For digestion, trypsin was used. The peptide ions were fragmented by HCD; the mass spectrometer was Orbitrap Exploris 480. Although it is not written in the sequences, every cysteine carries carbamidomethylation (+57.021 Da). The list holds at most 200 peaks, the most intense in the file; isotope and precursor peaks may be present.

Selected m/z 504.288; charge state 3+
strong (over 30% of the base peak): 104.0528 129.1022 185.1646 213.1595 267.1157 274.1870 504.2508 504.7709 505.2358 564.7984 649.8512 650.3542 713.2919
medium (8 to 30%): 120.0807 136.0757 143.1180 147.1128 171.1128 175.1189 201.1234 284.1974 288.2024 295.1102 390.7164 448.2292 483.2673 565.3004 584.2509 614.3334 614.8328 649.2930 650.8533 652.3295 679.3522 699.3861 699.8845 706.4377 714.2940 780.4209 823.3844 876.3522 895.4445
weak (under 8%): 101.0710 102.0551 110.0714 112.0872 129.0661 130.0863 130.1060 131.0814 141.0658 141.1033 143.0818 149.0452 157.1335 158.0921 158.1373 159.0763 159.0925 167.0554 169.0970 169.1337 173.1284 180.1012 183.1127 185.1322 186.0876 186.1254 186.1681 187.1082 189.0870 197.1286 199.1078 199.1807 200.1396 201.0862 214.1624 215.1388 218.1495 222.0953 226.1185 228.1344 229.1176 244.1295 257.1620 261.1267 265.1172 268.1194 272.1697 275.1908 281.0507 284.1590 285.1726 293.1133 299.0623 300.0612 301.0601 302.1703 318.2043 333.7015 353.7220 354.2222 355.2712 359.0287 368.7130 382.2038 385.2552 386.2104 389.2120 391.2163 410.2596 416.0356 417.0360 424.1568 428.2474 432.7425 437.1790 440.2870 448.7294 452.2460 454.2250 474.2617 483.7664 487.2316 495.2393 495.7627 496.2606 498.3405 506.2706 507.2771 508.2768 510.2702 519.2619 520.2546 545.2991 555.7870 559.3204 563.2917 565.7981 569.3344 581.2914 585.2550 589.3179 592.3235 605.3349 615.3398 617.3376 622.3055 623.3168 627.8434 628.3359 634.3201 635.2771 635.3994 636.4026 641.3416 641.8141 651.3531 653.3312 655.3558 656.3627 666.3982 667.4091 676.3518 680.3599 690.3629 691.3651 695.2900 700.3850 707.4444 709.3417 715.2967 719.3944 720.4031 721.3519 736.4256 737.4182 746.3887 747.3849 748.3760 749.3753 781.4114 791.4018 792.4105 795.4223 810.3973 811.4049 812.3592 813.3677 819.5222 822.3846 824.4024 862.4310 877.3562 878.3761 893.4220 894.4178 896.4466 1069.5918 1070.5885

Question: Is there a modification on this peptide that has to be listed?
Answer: No, there is none to report.

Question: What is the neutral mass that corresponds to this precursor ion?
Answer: The value is 1509.842 Da, the product of (m/z − 1.00728) and 3.

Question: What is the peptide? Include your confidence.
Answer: IVAVYTQPPRPGGR (near certain)

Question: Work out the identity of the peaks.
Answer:
101.07 immonium Q
112.09 immonium R-NH3
136.08 immonium Y
158.09 y1-NH3+
175.12 y1+
185.16 a2+
186.17 a2+ M+1
213.16 b2+
214.16 b2+ M+1
284.20 b3+
368.71 y7++
386.21 y4+
432.74 y8++
474.26 y9-H2O++
483.27 y9++
483.77 y9++ M+1
564.80 y10++
565.30 y10++ M+1
565.80 y10++ M+2
614.33 y11++
614.83 y11++ M+1
615.34 y11++ M+2
641.34 y12-NH3++
649.85 y12++
650.35 y12++ M+1
650.85 y12++ M+2
651.35 y12++ M+3
699.39 y13++
699.88 y13++ M+1
700.39 y13++ M+2
719.39 y7-NH3+
720.40 y7-NH3+ M+1
736.43 y7+

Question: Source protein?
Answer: Methionyl-tRNA formyltransferase (fmt, B5ZN20, Rhizobium leguminosarum), residues 28 to 41 (other genes whose proteins hold it: 1).

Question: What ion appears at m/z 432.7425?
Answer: The identity of the m/z 432.7425 peak is y8++: the last 8 residues (QPPRPGGR), charge 2+.